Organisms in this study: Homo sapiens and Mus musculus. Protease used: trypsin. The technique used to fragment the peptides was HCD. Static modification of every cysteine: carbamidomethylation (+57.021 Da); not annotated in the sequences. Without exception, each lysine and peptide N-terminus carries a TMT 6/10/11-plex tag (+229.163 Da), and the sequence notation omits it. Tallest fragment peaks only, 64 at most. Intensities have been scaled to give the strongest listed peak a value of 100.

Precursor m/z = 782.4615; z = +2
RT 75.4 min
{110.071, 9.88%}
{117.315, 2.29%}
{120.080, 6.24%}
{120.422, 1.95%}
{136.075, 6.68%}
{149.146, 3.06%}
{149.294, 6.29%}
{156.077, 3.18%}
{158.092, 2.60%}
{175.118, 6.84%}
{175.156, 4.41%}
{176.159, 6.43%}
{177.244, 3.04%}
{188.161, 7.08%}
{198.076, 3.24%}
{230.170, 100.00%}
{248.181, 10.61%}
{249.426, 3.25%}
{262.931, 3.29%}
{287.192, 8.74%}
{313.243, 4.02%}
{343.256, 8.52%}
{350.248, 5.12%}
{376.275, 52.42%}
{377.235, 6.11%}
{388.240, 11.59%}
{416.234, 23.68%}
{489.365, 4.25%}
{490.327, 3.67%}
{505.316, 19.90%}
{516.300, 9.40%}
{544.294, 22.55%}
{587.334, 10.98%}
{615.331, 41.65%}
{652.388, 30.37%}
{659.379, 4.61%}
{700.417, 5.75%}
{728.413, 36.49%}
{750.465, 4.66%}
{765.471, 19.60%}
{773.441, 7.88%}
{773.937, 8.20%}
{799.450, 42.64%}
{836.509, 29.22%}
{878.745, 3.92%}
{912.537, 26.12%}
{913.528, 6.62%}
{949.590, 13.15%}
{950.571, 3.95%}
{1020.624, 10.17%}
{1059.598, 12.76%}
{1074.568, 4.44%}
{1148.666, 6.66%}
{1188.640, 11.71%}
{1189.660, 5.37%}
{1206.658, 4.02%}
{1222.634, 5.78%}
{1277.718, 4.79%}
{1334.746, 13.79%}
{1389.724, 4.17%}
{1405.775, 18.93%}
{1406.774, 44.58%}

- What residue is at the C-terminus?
  Lysine, symbol K.

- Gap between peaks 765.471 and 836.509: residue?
  A residue mass of 71.037, that of alanine (A), matches the observed gap of 71.038.

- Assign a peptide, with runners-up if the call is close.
  1) GEQALALFEK, 99%

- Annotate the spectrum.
  376.275,y1
505.316,y2
652.388,y3
765.471,y4
836.509,y5
949.590,y6
1020.624,y7
1277.718,y9
287.192,b1
416.234,b2
544.294,b3
615.331,b4
728.413,b5
799.450,b6
912.537,b7
1059.598,b8
1188.640,b9
388.240,a2
516.300,a3
587.334,a4
700.417,a5
773.937,precursor-NH3²⁺
120.080,immonium F
230.170,tag ion

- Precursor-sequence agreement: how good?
  The calculated value is m/z 782.4610, and the resulting error is +0.7 ppm.